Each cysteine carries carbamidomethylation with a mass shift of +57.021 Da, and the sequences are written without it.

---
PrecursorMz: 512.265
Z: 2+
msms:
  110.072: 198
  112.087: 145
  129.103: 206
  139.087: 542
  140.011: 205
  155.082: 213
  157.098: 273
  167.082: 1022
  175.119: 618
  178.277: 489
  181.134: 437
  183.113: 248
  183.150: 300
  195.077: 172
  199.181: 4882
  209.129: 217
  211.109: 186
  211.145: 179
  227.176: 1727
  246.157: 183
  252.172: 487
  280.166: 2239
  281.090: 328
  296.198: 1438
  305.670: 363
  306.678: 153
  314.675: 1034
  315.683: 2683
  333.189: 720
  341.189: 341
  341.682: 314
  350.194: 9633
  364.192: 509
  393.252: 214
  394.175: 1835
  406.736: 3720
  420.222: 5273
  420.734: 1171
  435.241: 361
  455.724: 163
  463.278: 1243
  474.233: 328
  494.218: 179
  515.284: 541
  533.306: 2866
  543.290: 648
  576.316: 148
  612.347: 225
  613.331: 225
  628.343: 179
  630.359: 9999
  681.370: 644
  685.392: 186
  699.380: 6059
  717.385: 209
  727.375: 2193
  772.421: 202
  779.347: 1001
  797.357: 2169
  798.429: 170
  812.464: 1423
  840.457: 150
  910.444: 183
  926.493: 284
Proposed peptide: none found
Observed mass: 1022.515 Da

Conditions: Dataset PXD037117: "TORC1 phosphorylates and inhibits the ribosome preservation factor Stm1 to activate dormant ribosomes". Species listed for the study: Saccharomyces cerevisiae and Homo sapiens. Sample details: extract: phosphopeptides (Fe(III)-IMAC enrichment). Run on Orbitrap Fusion Lumos.